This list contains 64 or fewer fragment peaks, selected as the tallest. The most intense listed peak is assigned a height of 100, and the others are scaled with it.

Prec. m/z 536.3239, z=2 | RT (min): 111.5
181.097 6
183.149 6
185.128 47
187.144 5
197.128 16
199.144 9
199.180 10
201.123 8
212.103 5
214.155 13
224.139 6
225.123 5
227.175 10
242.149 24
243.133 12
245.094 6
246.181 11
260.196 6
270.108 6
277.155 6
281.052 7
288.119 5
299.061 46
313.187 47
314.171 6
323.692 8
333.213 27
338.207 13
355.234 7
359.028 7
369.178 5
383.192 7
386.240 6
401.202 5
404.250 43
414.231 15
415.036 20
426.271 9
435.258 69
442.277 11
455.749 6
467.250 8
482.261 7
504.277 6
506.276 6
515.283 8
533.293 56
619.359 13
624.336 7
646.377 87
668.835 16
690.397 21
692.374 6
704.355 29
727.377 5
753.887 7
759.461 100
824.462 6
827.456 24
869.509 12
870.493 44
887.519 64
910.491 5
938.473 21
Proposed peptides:
#1 ALQLLEASVK 99%
Mods: none
Calculated monoisotopic mass: 1070.6336 Da
Error: -0.3 ppm
Matched intensity: 65%
Bonds covered: 7 of 9
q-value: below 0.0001
Protein: Isochorismate synthase MenF (menF, Q8KBE9)
Species: Chlorobaculum tepidum
Observed mass: 1070.633 Da
Order not fixed by the main ion series: A1-L2, V9-K10
Marked peaks: 185.13 [b2], 199.18 [internal-LL-CO], 214.16 [internal-LQ-CO], 225.12 [internal-LE-H2O], 227.18 [internal-LL], 242.15 [internal-LQ], 243.13 [internal-LE], 246.18 [y2], 270.11 [internal-EAS-H2O], 288.12 [internal-EAS], 313.19 [b3], 314.17 [internal-LEA], 323.69 [y6²⁺], 333.21 [y3], 355.23 [internal-LQL], 386.24 [y4-H2O], 401.20 [internal-LEAS], 404.25 [y4], 426.27 [b4], 435.26 [y8-H2O²⁺], 515.28 [y5-H2O], 533.29 [y5], 646.38 [y6], 759.46 [y7], 869.51 [y8-H2O], 870.49 [y8-NH3], 887.52 [y8]

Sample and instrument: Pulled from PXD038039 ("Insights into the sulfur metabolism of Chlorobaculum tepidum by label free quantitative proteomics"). organism=Chlorobaculum tepidum TLS. Sample conditions: material: whole cell lysate; time: 20 hours post incubation. enzyme=trypsin. Precursors were fragmented using HCD.